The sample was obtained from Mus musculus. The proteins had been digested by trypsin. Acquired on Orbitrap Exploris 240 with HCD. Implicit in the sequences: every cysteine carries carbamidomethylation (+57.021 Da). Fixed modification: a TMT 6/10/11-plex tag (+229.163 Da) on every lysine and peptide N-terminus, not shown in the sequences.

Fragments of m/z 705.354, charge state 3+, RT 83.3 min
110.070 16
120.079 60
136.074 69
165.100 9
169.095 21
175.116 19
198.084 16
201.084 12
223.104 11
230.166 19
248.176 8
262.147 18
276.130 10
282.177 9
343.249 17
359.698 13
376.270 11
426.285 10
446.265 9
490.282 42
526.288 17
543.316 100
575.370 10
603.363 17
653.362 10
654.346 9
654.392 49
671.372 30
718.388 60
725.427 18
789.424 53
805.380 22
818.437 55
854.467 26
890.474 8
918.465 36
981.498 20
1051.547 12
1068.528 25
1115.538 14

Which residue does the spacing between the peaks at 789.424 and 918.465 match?
The two peaks differ by 129.041; this matches glutamate (E), residue mass 129.043.

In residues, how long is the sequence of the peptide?
Length: 16 residues.

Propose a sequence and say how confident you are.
{"LM(ox)IDAEQSYFQPAISR": 0.99}

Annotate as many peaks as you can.
120.079 is Imm-F; 136.074 is Imm-Y; 169.095 is int(PA); 175.116 is y1; 201.084 is int(AE); 230.166 is tag ion; 262.147 is y2; 276.130 is int(FQ); 282.177 is int(PAI); 343.249 is b1; 426.285 is b2-CH4SO; 446.265 is y4; 490.282 is b2; 526.288 is y5-NH3; 543.316 is y5; 575.370 is a3; 603.363 is b3; 653.362 is y6-H2O; 654.346 is y6-NH3; 654.392 is b4-CH4SO; 671.372 is y6; 718.388 is b4; 725.427 is b5-CH4SO; 789.424 is b5; 818.437 is y7; 854.467 is b6-CH4SO; 890.474 is a6; 918.465 is b6; 981.498 is y8; 1068.528 is y9; 1115.538 is b8-H2O